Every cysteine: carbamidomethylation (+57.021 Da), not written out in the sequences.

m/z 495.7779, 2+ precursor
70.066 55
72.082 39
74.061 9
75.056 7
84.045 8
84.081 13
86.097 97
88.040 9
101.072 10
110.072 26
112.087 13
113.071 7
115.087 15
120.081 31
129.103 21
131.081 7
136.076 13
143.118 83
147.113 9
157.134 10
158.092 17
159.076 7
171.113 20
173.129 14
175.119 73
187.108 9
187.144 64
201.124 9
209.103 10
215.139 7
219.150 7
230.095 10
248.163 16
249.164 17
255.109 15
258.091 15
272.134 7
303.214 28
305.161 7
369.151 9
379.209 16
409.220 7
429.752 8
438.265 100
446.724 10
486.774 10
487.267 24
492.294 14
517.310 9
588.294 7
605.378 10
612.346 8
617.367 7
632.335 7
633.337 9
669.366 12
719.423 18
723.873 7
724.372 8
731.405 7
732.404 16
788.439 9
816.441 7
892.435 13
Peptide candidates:
#1 DRNLLGFR	near certain
PTMs: none
Calculated monoisotopic mass: 989.5407 Da
Explained intensity: 52%
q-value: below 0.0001
Source protein: Methylenetetrahydrofolate reductase (FRAAL3686, Q0RJI3)
Observed mass: 989.541 Da
Interpreted peaks: [(86.097, "immonium L/I"), (88.040, "a(1)"), (112.087, "immonium R-NH3"), (120.081, "immonium F"), (143.118, "internal LG-CO"), (158.092, "y(1)-NH3"), (171.113, "internal LG"), (175.119, "y(1)"), (255.109, "b(2)-NH3"), (272.134, "b(2)"), (305.161, "y(2)-NH3"), (369.151, "b(3)-NH3"), (379.209, "y(3)"), (429.752, "y(7)-NH3^2"), (438.265, "y(7)^2"), (486.774, "precursor-H2O^2"), (487.267, "precursor-NH3^2"), (492.294, "y(4)"), (605.378, "y(5)"), (612.346, "b(5)"), (669.366, "b(6)"), (719.423, "y(6)"), (788.439, "a(7)"), (816.441, "b(7)")]

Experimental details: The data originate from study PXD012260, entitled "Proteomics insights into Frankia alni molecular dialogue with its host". Taxon: Frankia alni ACN14a. The protease used was trypsin. The instrument was Q Exactive.